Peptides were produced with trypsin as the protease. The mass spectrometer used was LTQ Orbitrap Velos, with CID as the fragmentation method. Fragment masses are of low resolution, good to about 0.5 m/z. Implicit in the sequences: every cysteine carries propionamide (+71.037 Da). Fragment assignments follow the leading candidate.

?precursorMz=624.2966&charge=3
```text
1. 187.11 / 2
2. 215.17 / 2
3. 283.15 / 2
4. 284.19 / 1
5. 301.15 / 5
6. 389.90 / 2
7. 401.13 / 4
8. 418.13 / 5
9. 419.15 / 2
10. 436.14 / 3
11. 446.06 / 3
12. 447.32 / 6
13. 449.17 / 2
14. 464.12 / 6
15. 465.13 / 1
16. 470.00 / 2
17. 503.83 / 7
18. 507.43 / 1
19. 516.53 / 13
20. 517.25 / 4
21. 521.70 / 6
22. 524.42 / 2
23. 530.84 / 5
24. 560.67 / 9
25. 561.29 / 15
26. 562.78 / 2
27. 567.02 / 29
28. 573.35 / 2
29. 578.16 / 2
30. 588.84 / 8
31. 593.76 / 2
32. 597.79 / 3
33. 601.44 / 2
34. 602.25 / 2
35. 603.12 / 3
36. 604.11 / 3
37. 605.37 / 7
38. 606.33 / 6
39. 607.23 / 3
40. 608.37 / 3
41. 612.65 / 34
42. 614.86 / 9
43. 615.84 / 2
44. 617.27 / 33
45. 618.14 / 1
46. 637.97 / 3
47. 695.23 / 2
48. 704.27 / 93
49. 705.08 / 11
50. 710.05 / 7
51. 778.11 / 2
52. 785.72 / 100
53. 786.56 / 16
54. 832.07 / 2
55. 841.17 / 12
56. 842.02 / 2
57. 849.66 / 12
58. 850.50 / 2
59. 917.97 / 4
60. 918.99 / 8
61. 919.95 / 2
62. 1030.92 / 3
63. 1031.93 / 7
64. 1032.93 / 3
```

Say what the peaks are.
283.15 [b3-H2O]; 301.15 [b3]; 464.12 [b4]; 465.13 [b4 M+1]; 503.83 [y9^2]; 560.67 [y10^2]; 561.29 [y15-H2O^3 or y15-NH3^3]; 567.02 [y15^3]; 588.84 [y11^2]; 617.27 [y12^2]; 704.27 [y13^2]; 785.72 [y14^2]; 841.17 [y15-H2O^2]; 849.66 [y15^2]

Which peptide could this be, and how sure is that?
GDQYCGGLLDRPSGSFK, probability 99%

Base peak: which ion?
The m/z 785.72 peak is y14^2, meaning the last 14 residues (YCGGLLDRPSGSFK), charge 2+.

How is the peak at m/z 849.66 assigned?
Assignment for m/z 849.66: y15^2, i.e. the last 15 residues (QYCGGLLDRPSGSFK), charge 2+.

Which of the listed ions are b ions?
b3 and b4.

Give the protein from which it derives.
Procollagen C-endopeptidase enhancer 2 (PCOLCE2, Q9UKZ9), residues 150 to 166.